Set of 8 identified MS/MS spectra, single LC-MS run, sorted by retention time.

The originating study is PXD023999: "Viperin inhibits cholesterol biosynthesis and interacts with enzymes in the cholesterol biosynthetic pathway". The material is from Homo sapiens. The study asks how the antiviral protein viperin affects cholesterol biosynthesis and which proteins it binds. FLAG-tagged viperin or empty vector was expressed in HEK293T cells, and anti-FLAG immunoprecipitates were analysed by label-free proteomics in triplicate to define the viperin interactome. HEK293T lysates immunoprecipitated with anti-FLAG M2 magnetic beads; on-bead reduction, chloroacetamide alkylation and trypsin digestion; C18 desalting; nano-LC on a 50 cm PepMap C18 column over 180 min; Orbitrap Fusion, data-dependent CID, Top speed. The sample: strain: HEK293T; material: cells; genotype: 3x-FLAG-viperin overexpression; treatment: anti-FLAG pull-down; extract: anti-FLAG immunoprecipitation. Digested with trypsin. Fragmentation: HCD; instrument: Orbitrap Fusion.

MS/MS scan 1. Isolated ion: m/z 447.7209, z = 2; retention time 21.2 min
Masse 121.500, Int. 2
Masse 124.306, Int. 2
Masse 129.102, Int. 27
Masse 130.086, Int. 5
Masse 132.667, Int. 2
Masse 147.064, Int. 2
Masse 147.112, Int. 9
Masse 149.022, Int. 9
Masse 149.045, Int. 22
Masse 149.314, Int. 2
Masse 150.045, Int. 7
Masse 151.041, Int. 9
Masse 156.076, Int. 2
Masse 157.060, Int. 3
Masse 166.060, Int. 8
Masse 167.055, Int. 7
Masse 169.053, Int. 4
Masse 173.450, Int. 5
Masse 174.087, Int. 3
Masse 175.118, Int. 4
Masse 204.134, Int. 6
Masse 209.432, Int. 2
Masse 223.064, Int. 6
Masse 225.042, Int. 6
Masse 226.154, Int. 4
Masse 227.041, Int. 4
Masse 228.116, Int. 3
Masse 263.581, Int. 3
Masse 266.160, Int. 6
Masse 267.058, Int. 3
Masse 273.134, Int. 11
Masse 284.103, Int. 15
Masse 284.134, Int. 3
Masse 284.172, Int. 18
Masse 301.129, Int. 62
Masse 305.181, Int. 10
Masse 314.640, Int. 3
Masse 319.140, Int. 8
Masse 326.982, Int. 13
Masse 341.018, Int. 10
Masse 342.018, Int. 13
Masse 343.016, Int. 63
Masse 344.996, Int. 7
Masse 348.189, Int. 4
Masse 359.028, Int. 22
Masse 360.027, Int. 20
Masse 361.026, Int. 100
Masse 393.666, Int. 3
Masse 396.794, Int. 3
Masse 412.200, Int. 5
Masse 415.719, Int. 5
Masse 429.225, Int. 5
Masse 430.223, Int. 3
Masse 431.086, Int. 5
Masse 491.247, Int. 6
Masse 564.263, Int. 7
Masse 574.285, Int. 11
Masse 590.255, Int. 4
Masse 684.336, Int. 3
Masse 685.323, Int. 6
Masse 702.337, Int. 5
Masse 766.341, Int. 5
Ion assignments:
y1 +K	147.112
y2 +G	204.134
y3 +T	305.181
y5 +AD	491.247
y7 +QM[Oxidation]	766.341
b5	590.255
y1-H2O	129.102
y1-NH3	130.086
y6-CH4SO	574.285
y7-CH4SO	702.337
precursor-CH4SO²⁺	415.719
Possible peptides:
  KQM[Oxidation]ADTGK | strong
Backbone bonds with an ion: 5 of 7
From protein: Heterogeneous nuclear ribonucleoprotein U (HNRNPU, Q00839)
Location: 544-551
Organism: Homo sapiens

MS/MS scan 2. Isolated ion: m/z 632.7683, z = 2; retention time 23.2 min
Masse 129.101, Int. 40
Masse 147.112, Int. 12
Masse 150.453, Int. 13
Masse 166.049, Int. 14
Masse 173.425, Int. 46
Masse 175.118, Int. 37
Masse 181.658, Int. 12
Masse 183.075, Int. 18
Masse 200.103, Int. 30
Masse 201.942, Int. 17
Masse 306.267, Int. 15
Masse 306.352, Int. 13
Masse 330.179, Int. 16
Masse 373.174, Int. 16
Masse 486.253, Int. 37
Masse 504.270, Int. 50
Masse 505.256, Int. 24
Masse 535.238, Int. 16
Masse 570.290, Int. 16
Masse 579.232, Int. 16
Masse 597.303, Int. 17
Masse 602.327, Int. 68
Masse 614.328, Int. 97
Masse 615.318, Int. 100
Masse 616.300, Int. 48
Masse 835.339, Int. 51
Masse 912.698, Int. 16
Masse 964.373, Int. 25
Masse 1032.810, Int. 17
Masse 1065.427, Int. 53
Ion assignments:
y1 +K	147.112
y5	535.238
y8 +GNE	835.339
y9 +E	964.373
y10 +T	1065.427
b2 +AQ	200.103
y1-H2O	129.101
b2-NH3	183.075
Possible peptides:
  AQTEGNEDSEGK | strong
Backbone bonds with an ion: 5 of 11
From protein: StAR-related lipid transfer protein 7, mitochondrial (STARD7, Q9NQZ5)
Location: 126-137
Organism: Homo sapiens

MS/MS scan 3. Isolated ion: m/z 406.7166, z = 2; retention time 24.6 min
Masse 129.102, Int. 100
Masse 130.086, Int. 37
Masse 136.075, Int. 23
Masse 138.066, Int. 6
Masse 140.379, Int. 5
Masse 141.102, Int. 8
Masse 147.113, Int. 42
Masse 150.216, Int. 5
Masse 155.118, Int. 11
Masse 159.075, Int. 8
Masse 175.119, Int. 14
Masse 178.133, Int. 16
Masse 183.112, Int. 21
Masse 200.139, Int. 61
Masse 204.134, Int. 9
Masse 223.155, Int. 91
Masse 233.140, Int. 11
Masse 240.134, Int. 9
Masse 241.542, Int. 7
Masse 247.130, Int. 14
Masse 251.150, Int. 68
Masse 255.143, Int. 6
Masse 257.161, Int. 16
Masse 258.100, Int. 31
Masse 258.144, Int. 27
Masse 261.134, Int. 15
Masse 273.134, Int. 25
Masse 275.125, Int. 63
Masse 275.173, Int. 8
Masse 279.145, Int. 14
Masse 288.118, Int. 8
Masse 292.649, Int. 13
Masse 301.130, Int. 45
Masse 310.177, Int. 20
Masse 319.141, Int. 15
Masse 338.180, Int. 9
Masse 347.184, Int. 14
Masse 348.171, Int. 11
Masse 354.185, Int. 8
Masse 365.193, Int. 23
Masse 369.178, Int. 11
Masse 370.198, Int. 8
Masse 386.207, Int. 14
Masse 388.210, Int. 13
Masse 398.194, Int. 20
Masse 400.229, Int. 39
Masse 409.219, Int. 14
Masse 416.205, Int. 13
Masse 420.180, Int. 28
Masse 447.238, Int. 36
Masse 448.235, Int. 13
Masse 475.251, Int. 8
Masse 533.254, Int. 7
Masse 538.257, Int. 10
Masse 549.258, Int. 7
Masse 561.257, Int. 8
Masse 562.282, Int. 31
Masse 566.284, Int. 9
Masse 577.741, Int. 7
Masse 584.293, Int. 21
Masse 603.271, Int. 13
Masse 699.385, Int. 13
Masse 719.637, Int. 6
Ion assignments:
y1 +K	147.113
y2 +Q	275.173
y4 +AE	475.251
y5 +S	562.282
b2 +HI	251.150
b3 +S	338.180
b4 +A	409.219
b5 +E	538.257
y1-H2O	129.102
y1-NH3	130.086
y2-H2O	257.161
y2-NH3	258.144
y3-H2O	386.207
y5-NH3²⁺	273.134
b2-H2O	233.140
a2	223.155
int(SAE)	288.118
Possible peptides:
  HISAEQK | very strong
Backbone bonds with an ion: 5 of 6

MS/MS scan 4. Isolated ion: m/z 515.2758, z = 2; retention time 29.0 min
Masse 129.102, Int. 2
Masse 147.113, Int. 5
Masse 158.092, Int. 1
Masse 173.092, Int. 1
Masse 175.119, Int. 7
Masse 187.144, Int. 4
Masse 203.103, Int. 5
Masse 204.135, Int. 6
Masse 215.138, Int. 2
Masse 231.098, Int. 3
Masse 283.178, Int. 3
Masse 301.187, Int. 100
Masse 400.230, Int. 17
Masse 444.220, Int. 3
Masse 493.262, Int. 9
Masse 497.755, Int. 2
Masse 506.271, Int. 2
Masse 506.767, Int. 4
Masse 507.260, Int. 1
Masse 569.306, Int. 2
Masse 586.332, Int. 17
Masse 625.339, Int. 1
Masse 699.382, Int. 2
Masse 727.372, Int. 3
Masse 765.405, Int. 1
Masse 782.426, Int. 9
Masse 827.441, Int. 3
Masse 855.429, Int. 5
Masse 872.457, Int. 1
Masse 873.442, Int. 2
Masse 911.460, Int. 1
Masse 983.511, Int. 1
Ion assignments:
y1 +R	175.119
y5	586.332
y7²⁺ +GR	400.230
b2 +TE	231.098
b4 +GR	444.220
b7 +PSV	727.372
b8 +Q	855.429
y1-NH3	158.092
y5-NH3	569.306
y7-NH3	782.426
y8-NH3	911.460
a2	203.103
a7	699.382
a8	827.441
precursor-H2O²⁺	506.271
precursor-NH3²⁺	506.767
Possible peptides:
  TEGRPSVQR | strong
  TEGRPTVNR | very weak
The evidence is split between these peptides.
Backbone bonds with an ion: 4 of 8
From protein: Angiomotin (AMOT, Q4VCS5)
Location: 143-151
Organism: Homo sapiens

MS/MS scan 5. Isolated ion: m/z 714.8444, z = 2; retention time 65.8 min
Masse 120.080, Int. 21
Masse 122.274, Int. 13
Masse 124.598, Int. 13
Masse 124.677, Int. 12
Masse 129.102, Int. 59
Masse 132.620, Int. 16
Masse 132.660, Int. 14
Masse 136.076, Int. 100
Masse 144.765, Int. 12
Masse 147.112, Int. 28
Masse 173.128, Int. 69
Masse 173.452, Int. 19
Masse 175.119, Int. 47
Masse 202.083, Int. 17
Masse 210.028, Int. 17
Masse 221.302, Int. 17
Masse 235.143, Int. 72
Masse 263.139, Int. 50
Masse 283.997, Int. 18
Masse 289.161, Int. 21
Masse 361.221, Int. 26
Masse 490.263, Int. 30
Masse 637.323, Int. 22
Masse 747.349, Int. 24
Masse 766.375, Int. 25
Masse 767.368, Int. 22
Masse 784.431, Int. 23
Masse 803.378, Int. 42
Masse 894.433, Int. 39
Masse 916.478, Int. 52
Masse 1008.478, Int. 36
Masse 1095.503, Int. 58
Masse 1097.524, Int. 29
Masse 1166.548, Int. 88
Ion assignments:
y1 +R	175.119
y3 +SV	361.221
y4 +E	490.263
y5 +F	637.323
y6 +E	766.375
y7 +Q	894.433
y8 +N	1008.478
y9 +S	1095.503
y10 +A	1166.548
b2 +VY	263.139
a2	235.143
int(SN)	202.083
imm. F	120.080
imm. Y	136.076
Possible peptides:
  VYASNQEFESVR | very strong
Backbone bonds with an ion: 9 of 11
From protein: Ubiquitin carboxyl-terminal hydrolase 47 (USP47, Q96K76)
Location: 1085-1096
Organism: Homo sapiens

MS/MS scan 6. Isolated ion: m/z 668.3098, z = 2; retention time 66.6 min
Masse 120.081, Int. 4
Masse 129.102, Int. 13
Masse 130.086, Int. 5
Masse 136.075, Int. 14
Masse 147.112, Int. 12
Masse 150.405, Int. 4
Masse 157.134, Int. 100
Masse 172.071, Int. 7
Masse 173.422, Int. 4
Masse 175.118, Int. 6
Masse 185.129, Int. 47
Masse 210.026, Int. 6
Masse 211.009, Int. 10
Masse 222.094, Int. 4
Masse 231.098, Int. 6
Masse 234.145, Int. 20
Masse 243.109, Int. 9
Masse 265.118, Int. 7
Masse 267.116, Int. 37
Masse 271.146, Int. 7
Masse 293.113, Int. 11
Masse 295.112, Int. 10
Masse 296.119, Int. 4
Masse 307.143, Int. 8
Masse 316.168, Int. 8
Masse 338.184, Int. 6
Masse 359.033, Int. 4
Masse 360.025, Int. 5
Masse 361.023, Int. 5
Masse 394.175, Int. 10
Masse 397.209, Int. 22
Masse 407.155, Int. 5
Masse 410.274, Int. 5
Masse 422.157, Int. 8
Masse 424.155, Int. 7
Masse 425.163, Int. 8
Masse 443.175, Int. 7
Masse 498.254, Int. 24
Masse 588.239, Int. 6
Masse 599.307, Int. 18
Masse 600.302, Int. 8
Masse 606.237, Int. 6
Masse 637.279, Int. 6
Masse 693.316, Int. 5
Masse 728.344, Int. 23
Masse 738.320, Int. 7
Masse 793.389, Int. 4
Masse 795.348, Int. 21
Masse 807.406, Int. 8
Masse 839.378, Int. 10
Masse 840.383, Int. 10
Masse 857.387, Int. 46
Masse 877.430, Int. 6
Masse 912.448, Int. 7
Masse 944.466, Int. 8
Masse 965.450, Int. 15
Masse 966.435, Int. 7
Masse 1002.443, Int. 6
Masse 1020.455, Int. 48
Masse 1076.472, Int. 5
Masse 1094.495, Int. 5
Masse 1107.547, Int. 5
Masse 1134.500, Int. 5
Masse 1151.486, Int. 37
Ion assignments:
y1 +K	147.112
y2 +S	234.145
y3 +Y	397.209
y4 +T	498.254
y5 +T	599.307
y6 +E	728.344
y7 +E	857.387
y8 +Y	1020.455
y9 +M	1151.486
b2 +AI	185.129
b3 +M	316.168
y1-H2O	129.102
y1-NH3	130.086
y7-H2O	839.378
y8-H2O	1002.443
a2	157.134
int(ET)	231.098
int(TY)	265.118
int(MY-CO)	267.116
int(YE)	293.113
int(MY)	295.112
int(YEE)	422.157
int(MYE)	424.155
imm. Y	136.075
y7-H2O iso1	840.383
Possible peptides:
  AIMYEETTYSK | very strong
Backbone bonds with an ion: 9 of 10
From protein: DNA mismatch repair protein Msh6 (MSH6, P52701)
Location: 842-852
Organism: Homo sapiens

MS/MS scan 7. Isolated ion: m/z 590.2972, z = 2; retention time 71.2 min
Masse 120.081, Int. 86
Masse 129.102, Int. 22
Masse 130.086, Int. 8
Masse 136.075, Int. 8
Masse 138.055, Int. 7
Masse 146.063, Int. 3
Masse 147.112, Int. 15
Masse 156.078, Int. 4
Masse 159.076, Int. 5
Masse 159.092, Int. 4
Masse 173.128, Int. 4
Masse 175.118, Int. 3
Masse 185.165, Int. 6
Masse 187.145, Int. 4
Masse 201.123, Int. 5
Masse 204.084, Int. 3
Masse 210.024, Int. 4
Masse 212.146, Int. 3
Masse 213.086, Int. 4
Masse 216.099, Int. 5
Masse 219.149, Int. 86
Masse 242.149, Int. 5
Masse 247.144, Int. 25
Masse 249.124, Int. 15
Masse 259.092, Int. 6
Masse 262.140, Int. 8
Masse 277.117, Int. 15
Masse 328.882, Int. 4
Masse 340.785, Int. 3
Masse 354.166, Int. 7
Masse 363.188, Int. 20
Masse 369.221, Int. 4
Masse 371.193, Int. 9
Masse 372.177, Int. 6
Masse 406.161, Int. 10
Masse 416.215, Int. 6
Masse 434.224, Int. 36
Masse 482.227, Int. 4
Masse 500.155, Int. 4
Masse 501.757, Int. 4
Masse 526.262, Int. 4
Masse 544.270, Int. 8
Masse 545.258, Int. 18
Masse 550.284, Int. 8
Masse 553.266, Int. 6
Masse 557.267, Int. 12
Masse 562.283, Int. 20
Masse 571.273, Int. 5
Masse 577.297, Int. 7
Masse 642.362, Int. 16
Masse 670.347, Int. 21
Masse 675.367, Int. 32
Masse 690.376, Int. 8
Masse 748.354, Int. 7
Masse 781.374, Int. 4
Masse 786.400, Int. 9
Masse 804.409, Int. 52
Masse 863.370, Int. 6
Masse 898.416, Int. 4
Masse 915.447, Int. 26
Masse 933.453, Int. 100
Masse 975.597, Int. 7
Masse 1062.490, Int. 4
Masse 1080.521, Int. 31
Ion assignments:
y1 +K	147.112
y2 +D	262.140
y3 +T	363.188
y4 +A	434.224
y5 +Q	562.283
y6 +L	675.367
y7 +E	804.409
y8 +E	933.453
y9 +F	1080.521
b2 +VF	247.144
y1-H2O	129.102
y1-NH3	130.086
y4-H2O	416.215
y5-H2O	544.270
y5-NH3	545.258
y7-H2O	786.400
y8-H2O	915.447
a2	219.149
int(LQ)	242.149
int(FE-CO)	249.124
int(EE)	259.092
int(FE)	277.117
int(EEL-H2O)	354.166
int(ELQ)	371.193
int(EEL)	372.177
int(FEE)	406.161
imm. F	120.081
Possible peptides:
  VFEELQATDK | very strong
Backbone bonds with an ion: 9 of 9
From protein: Nuclear pore complex protein Nup107 (NUP107, P57740)
Location: 492-501
Organism: Homo sapiens

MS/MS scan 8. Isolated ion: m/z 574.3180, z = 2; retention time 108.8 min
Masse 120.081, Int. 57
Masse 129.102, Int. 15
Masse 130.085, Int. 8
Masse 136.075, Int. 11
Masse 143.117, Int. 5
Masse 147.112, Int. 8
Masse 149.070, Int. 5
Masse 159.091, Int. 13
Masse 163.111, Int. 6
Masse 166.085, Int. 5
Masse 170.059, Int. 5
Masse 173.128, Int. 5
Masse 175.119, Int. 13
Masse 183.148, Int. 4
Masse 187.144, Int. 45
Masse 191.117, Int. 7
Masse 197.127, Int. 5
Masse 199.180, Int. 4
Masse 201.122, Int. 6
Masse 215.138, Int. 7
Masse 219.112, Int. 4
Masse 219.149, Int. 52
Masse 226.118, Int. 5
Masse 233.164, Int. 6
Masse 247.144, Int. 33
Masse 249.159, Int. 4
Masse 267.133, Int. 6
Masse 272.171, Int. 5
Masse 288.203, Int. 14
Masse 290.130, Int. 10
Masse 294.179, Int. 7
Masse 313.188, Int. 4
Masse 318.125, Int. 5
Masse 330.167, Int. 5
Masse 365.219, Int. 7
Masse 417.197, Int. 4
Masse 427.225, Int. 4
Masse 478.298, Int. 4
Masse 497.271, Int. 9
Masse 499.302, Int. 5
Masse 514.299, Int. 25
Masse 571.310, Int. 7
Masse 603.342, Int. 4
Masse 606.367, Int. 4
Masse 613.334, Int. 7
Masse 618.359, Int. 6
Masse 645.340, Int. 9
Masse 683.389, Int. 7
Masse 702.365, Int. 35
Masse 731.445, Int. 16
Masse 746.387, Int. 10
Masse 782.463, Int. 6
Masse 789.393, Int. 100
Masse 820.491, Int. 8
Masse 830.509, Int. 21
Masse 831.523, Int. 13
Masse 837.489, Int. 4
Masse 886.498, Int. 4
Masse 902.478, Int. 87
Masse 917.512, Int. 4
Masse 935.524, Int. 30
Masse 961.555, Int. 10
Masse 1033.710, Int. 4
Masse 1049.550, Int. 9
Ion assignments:
y1 +R	175.119
y5	618.359
y6 +I	731.445
y7 +V	830.509
y8 +M	961.555
b2 +WM	318.125
b3 +V	417.197
a2	290.130
imm. W	159.091
Possible peptides:
  WMVIQTLTR | strong
Backbone bonds with an ion: 5 of 8
Apparently also in the isolation window: VFLSGMPELR, charge 2, m/z 574.81; its peaks: b2 247.144, y2 288.203, y4 514.299, y5 645.340, y6 702.365, y7 789.393, y8 902.478, y9 1049.550